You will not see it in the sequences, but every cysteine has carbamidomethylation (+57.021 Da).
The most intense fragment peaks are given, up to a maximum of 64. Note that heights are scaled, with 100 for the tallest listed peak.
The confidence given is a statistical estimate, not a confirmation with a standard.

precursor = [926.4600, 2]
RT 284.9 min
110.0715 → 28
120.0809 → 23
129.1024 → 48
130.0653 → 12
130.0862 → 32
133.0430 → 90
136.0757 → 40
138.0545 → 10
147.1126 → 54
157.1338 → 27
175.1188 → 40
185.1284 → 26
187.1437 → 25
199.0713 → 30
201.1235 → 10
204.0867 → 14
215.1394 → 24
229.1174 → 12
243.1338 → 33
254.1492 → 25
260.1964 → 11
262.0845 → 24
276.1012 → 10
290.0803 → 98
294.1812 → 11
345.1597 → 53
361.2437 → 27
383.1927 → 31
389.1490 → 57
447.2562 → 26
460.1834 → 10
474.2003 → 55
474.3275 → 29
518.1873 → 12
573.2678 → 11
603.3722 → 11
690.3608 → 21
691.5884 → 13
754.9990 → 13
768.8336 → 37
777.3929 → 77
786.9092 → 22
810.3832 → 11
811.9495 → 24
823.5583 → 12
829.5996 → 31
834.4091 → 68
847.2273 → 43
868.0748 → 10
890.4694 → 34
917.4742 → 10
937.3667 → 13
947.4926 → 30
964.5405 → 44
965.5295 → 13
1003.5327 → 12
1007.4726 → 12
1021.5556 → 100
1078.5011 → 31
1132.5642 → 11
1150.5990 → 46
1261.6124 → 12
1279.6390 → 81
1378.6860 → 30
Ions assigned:
- 129.1024: y1-H2O
- 130.0862: y1-NH3
- 133.0430: Imm-C(cam)
- 136.0757: Imm-Y
- 147.1126: y1
- 157.1338: a2
- 185.1284: b2
- 187.1437: int. IT-CO
- 201.1235: int. EV-CO
- 215.1394: int. IT
- 229.1174: int. EV
- 243.1338: int. EI
- 260.1964: y2
- 262.0845: int. CE-CO
- 290.0803: int. CE
- 345.1597: b3
- 361.2437: y3
- 389.1490: int. CEV
- 474.2003: b4
- 474.3275: y4
- 518.1873: int. CEVE
- 573.2678: b5
- 603.3722: y5
- 964.5405: y8
- 1021.5556: y9
- 1150.5990: y10
- 1279.6390: y11
Call: ALCEVEEGPTYEITLK - 99%
Monoisotopic mass: 1850.8972 Da | Explained intensity: 56% | Source protein: Hydrocephalus-inducing protein homolog (HYDIN, Q4G0P3) | Protein positions: 1363-1378 | Species: Homo sapiens

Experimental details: The sample comes from Homo sapiens. The sample: material: ejaculated spermatozoa. Protein digestion was performed with trypsin. Precursor fragmentation: HCD.